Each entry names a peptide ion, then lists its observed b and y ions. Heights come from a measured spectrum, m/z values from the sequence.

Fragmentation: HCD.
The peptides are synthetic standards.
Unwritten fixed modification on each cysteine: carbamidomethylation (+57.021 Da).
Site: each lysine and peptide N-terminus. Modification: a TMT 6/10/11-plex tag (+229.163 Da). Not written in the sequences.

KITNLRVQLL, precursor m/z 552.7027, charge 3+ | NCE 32
132.102 ... 38% y1+
245.186 ... 44% y2+
294.218 ... 91% b1++
350.760 ... 84% b2++
373.245 ... 6% y3+
401.284 ... 56% b3++
458.305 ... 100% b4++
514.847 ... 50% b5++
592.898 ... 19% b6++
628.414 ... 19% y5+
642.432 ... 38% b7++
706.461 ... 66% b8++
741.498 ... 31% y6+
763.003 ... 22% b9++
855.541 ... 31% y7+
956.589 ... 50% y8+
1069.673 ... 34% y9+

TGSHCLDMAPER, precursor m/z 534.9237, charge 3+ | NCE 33
175.119 ... 22% y1+
306.669 ... 45% b4++
386.684 ... 97% b5++
388.239 ... 5% b2+
401.214 ... 28% y3+
443.226 ... 22% b6++
472.251 ... 31% y4+
475.271 ... 42% b3+
496.220 ... 6% y8++
500.740 ... 100% b7++
564.750 ... 5% y9++
566.260 ... 14% b8++
601.778 ... 12% b9++
603.292 ... 62% y5+
612.330 ... 52% b4+
714.826 ... 3% b11++
718.319 ... 83% y6+
831.403 ... 49% y7+
991.434 ... 23% y8+

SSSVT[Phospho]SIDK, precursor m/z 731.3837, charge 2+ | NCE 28
317.202 ... 5% b1+
376.276 ... 33% y1+
404.234 ... 4% b2+
491.303 ... 6% y2+
590.335 ... 7% b4+
604.387 ... 3% y3+
691.419 ... 100% y4+
971.465 ... 2% b7+
1086.492 ... 6% b8+
1145.565 ... 1% y8+

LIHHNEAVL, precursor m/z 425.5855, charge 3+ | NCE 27
132.102 ... 22% y1+
231.170 ... 2% y2+
365.732 ... 5% b4++
422.753 ... 14% b5++
456.338 ... 2% b2+
487.274 ... 51% b6++
522.793 ... 100% b7++
572.327 ... 19% b8++
593.397 ... 8% b3+
730.456 ... 3% b4+